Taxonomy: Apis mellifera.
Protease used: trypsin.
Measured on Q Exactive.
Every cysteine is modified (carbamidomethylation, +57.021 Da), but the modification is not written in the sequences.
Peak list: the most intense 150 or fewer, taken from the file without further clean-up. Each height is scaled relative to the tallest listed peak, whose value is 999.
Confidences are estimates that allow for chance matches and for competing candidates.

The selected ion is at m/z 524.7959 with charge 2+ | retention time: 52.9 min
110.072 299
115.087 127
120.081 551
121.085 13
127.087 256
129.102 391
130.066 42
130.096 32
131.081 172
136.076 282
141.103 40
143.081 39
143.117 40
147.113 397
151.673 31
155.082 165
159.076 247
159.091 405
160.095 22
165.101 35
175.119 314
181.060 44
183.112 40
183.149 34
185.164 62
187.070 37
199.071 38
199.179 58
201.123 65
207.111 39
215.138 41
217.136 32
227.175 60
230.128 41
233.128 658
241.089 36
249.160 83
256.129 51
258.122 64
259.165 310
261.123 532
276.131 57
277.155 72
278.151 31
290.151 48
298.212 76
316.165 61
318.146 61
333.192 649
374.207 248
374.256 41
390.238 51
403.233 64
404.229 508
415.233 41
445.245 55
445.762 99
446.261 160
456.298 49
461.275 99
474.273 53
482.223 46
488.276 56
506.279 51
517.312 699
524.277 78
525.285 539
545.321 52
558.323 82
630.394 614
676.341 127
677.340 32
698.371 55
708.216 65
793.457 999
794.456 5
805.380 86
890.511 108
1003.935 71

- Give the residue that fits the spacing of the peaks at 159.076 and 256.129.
  The difference is 97.053, which corresponds to proline (P), residue mass 97.053.

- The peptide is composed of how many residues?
  9 residues.

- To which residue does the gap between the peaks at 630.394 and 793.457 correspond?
  The difference is 163.063, which corresponds to tyrosine (Y), residue mass 163.063.

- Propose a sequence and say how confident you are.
  TGPYILAWK (very strong, 99%)

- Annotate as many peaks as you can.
  127.09	GP-CO internal
129.10	y1-H2O
131.08	a2
136.08	Imm-Y
147.11	y1
155.08	GP internal
159.08	b2
159.09	Imm-W
160.10	Imm-W+i
199.18	IL-CO internal
227.18	IL internal
230.13	AW-CO internal
233.13	PY-CO internal
249.16	YI-CO internal
256.13	b3
258.12	AW internal
261.12	PY internal
277.16	YI internal
298.21	ILA internal
316.17	y2-NH3
318.15	GPY internal
333.19	y2
374.21	PYI internal
390.24	YIL internal
404.23	y3
445.76	y7²⁺
461.28	YILA internal
474.27	y8²⁺
517.31	y4
630.39	y5
793.46	y6
794.46	y6+i
890.51	y7

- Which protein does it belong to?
  Oxysterol-binding protein 1 isoform X1 (LOC408952, A0A7M7GR77), residues 685 to 693.

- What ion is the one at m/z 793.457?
  It is y6 at m/z 793.457: the last 6 residues (YILAWK), charge 1+.